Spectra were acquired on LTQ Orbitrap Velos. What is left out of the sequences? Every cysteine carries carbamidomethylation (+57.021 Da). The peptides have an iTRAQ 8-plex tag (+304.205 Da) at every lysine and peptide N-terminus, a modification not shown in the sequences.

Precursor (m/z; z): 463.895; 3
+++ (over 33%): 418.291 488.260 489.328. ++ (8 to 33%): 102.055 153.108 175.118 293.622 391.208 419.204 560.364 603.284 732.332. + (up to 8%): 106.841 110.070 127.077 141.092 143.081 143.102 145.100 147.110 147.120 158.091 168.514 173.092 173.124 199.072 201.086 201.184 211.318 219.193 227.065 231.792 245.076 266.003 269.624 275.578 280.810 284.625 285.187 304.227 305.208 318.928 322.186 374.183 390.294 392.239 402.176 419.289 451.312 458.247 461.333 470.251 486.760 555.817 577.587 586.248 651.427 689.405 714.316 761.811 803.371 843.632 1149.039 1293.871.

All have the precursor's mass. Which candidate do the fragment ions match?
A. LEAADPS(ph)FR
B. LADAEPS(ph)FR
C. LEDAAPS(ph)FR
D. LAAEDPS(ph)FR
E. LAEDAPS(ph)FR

LAAEDPS(ph)FR, candidate D. The number of matched b and y ions is 6 for A, 6 for B, 5 for C, 8 for D and 6 for E.

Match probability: 0.99
Peak labels: 102.055 is imm E, 143.081 is int(AA), 158.091 is y_1-NH3, 173.092 is int(AE-CO), 175.118 is y_1, 201.086 is int(AE), 227.065 is int(ED-H2O), 245.076 is int(ED), 293.622 is y_4(2+), 305.208 is intact tag, 322.186 is y_2, 390.294 is a_1, 391.208 is y_3-H3PO4, 402.176 is y_7-H3PO4(2+), 418.291 is b_1, 419.289 is b_1 13C, 461.333 is a_2, 488.260 is y_4-H3PO4, 489.328 is b_2, 560.364 is b_3, 586.248 is y_4, 603.284 is y_5-H3PO4, 689.405 is b_4, 732.332 is y_6-H3PO4, 803.371 is y_7-H3PO4